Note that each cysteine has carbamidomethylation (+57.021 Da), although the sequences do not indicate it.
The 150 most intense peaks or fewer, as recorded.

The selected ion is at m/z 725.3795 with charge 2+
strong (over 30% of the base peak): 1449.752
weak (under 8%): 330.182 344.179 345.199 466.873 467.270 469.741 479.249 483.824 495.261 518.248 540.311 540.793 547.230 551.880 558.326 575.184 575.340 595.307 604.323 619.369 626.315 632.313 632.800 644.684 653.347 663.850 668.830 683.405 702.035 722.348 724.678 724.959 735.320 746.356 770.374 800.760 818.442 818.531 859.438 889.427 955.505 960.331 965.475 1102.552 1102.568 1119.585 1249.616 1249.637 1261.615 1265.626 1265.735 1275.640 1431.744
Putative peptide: ISFFHNEK(+86.04)SVR
Chance of being right: 35%
Peak assignments: 818.442 is y6+, 955.505 is y7+, 1102.568 is y8+, 1249.637 is y9+, 668.830 is y10++, 495.261 is b4+, 632.313 is b5+, 746.356 is b6+, 1275.640 is b10+, 558.326 is y4-NH3+, 469.741 is y7-NH3++, 330.182 is b3-H2O+, 467.270 is a4+, 604.323 is a5+, 1449.752 is p+

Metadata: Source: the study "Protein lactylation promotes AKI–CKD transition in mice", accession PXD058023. The specimen is from Mus musculus. Protein digestion was performed with trypsin. Instrument | timsTOF Pro. Multiply charged fragments may be listed at their singly charged m/z, since the data were charge-deconvoluted.